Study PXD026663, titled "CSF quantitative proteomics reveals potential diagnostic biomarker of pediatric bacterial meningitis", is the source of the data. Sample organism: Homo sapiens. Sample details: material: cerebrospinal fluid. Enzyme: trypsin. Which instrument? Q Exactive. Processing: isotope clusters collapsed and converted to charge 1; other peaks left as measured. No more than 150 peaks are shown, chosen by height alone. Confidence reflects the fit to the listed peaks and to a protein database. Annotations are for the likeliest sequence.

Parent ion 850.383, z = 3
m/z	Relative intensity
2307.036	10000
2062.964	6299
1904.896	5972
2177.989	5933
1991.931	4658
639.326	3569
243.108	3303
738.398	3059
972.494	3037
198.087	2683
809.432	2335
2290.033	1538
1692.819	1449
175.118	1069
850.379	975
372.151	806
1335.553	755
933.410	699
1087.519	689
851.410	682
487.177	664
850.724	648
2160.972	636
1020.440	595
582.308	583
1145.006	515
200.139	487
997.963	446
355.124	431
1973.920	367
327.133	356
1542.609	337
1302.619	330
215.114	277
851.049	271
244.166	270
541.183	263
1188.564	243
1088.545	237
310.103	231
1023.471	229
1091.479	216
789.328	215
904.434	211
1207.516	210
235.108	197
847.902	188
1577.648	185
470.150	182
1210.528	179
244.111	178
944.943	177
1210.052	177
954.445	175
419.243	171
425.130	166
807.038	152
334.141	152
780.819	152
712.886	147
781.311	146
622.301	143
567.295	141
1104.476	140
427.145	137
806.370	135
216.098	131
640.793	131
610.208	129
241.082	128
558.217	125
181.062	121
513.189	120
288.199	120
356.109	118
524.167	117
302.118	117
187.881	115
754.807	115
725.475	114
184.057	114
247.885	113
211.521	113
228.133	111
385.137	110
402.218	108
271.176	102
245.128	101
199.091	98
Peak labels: y1 at 175.118 | NT-H2O internal at 198.087 | NT-H2O internal isotope at 199.091 | a2 at 215.114 | NT internal at 216.098 | AVG internal at 228.133 | FS internal at 235.108 | b2 at 243.108 | b2 isotope at 244.111 | y2-NH3 at 271.176 | y2 at 288.199 | b3-NH3 at 355.124 | b3 at 372.151 | y3-NH3 at 402.218 | y3 at 419.243 | b4-NH3 at 470.150 | b4 at 487.177 | b5-NH3 at 541.183 | b5 at 558.217 | y4 at 582.308 | y5-NH3 at 622.301 | y5 at 639.326 | y6 at 738.398 | b14-NH3++ at 780.819 | b14++ at 789.328 | y7 at 809.432 | parent+++ at 850.379 | y15++ at 904.434 | y8 at 972.494 | y18-NH3++ at 1023.471 | y9 at 1087.519 | y20-H2O++ at 1145.006 | y10 at 1188.564 | y11 at 1302.619 | b14 at 1577.648 | y14 at 1692.819 | y16 at 1904.896 | y17-H2O at 1973.920 | y17 at 1991.931 | y18 at 2062.964 | y19-NH3 at 2160.972 | y19 at 2177.989 | y20-NH3 at 2290.033 | y20 at 2307.036
Best hit: [Carbamidomethyl]-GQEDASPDRFSNTDYAVGYMLR - favoured, 70% or none of these - outside chance, 30%